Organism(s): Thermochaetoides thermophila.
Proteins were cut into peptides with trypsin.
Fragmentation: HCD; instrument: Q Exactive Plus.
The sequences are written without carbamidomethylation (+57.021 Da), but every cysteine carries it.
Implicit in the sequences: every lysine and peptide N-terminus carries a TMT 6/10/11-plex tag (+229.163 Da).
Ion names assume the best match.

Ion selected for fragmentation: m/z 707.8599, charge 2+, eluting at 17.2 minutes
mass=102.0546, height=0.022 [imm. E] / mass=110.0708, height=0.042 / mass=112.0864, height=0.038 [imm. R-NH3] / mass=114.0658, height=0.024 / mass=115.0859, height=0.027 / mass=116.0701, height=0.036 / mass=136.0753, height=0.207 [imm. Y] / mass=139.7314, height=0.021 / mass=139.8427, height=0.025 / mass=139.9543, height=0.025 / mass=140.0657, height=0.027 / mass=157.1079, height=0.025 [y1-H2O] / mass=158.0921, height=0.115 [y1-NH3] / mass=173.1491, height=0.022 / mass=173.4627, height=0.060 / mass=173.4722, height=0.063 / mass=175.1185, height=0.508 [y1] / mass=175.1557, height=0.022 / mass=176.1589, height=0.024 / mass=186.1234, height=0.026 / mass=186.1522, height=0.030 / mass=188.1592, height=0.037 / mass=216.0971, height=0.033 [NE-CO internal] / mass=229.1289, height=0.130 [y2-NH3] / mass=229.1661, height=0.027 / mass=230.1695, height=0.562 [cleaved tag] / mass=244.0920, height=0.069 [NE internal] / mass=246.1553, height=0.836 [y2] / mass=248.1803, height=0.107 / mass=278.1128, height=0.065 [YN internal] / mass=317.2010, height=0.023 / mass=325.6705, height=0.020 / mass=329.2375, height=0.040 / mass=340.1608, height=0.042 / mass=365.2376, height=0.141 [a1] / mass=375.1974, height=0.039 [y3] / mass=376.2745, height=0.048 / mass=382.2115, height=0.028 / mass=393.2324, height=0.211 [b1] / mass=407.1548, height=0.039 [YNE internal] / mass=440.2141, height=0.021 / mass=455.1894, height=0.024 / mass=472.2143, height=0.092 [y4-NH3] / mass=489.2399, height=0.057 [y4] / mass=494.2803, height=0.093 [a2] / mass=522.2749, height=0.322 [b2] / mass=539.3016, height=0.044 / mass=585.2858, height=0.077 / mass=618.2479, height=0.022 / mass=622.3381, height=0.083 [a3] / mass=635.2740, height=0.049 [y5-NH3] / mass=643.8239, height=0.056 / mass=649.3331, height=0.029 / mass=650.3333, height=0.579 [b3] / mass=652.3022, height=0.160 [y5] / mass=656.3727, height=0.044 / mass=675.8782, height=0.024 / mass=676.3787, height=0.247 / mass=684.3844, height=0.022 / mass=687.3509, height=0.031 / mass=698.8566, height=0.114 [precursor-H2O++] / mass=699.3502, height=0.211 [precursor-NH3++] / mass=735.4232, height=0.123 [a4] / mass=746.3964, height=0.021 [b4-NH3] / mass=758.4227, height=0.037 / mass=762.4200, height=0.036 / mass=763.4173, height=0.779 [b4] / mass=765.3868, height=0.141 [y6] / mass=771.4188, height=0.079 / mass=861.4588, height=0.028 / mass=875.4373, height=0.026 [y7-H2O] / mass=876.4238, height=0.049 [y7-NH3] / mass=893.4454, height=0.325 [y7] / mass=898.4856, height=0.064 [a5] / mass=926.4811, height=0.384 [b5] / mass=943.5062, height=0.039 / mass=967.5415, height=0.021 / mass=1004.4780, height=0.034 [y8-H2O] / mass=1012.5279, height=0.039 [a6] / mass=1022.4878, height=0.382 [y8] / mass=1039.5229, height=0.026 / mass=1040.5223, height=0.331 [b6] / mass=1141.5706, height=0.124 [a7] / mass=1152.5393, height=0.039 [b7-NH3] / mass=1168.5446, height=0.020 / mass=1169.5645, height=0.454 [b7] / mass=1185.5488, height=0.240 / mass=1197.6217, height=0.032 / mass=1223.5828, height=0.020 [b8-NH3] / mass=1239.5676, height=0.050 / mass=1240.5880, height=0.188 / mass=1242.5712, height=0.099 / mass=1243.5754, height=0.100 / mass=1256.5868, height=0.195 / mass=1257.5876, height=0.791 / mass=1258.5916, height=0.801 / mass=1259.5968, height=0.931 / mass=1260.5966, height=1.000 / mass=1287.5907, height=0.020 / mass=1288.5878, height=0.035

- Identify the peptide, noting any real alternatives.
  YEQIYNEAR (confidence 99%)

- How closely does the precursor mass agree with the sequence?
  The m/z calculates to 707.8618, so the error is -2.7 ppm.